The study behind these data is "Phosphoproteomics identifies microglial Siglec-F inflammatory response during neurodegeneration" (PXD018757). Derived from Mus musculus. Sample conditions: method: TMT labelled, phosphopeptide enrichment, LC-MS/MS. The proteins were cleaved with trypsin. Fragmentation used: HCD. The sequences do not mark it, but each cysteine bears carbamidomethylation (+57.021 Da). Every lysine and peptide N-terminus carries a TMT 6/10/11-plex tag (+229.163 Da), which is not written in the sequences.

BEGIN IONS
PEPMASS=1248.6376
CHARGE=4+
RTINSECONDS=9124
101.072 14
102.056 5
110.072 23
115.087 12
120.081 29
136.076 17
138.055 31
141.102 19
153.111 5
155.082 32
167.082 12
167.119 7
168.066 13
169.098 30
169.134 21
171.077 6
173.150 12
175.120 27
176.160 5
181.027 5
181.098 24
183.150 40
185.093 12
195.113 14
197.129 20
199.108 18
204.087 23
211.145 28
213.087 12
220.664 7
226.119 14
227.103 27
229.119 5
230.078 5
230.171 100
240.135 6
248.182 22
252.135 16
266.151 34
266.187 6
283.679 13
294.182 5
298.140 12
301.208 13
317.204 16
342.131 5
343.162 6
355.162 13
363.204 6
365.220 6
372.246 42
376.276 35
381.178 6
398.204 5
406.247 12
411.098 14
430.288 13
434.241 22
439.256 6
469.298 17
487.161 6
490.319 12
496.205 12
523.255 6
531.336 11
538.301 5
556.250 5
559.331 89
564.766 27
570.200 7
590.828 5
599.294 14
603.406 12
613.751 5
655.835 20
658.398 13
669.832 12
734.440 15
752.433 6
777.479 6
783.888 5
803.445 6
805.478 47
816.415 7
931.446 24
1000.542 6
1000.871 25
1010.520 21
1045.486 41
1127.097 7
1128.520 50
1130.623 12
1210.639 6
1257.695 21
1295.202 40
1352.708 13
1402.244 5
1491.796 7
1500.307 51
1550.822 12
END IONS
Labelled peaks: 102.056 (immonium E), 136.076 (immonium Y), 175.120 (y1), 230.171 (whole tag), 317.204 (b1), 343.162 (int IDN), 430.288 (b2), 434.241 (y3-NH3), 439.256 (int PIID), 487.161 (int PCDN), 531.336 (a3), 538.301 (y4), 559.331 (b3), 752.433 (y6), 816.415 (b5), 931.446 (b6), 1000.542 (y22+++), 1010.520 (y8), 1045.486 (b7), 1128.520 (b8-H3PO4), 1295.202 (y18++), 1352.708 (y19++), 1402.244 (y20++), 1491.796 (y22-NH3++), 1500.307 (y22++), 1550.822 (y23++)
Candidate peptides:
* SLEPCDNT(+79.97)PIIDNITPVVDGISAEKEKYDEEITSLYR (90%)
Error: +3.9 ppm; Intensity explained: 35%; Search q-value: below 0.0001; Observed mass: 4990.521 Da; Residues whose order the peaks leave open: P4-C5, T8-I14, P16-V17, G20-D29, I32-T33, S34-Y36